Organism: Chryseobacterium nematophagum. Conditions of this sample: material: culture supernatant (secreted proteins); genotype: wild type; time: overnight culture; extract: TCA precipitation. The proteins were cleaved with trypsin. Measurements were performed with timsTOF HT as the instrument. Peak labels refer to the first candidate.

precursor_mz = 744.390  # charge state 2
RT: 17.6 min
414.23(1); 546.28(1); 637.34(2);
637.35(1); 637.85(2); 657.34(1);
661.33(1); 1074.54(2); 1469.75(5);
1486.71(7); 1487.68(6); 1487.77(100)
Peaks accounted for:
  546.28 y5
  1074.54 y10
  637.34 y12^2+
  414.23 b4
  1487.77 precursor
Candidates, best first:
1. VDKAGDKIDEAAQK	90%
PTMs: none
Monoisotopic mass: 1486.7627 Da
Explained intensity: 82%
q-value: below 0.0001
Measured neutral mass: 1486.765 Da
Order not fixed by the main ion series: V1-D2, K3-A4, G5-D9, E10-K14